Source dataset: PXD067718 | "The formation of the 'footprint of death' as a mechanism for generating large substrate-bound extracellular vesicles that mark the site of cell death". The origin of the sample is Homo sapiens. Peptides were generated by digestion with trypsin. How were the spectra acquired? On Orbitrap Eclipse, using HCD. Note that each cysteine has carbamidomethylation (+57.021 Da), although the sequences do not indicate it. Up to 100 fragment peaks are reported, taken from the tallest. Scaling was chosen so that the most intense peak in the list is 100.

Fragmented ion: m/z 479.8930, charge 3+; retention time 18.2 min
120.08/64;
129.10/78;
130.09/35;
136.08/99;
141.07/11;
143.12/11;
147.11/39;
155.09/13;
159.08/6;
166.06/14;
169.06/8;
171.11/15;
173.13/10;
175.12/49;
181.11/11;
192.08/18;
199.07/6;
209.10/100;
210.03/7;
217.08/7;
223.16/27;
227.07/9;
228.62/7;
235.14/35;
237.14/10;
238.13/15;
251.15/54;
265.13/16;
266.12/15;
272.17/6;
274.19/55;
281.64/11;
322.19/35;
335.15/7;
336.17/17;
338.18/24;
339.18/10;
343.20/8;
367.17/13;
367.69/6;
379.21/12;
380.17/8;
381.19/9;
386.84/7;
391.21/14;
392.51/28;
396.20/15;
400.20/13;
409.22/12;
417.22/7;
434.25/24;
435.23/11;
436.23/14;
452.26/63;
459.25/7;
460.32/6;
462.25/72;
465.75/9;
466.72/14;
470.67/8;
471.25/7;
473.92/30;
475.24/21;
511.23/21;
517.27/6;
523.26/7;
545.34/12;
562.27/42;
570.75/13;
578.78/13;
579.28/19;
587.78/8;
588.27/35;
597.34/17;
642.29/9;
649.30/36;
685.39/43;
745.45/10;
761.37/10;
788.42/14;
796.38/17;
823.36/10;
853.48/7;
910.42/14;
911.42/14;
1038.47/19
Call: YVHQNFSSHYR
Confidence: 0.99
Next best: none in contention
Mods: none
Elemental formula: C65H88N20O18
Explained intensity: 32%
Cleavages seen: 9 of 10
Precursor neutral mass: 1436.657 Da
Order not fixed by the main ion series: Y1-V2
Matched peaks: 120.08 -> immonium F, 136.08 -> immonium Y, 175.12 -> y1, 235.14 -> a2, 238.13 -> y3++, 281.64 -> y4++, 338.18 -> y2, 392.51 -> y9+++, 400.20 -> b3, 475.24 -> y3, 511.23 -> b4-NH3, 562.27 -> y4, 588.27 -> y9++, 642.29 -> b5, 649.30 -> y5, 796.38 -> y6, 910.42 -> y7, 911.42 -> y7 isotope, 1038.47 -> y8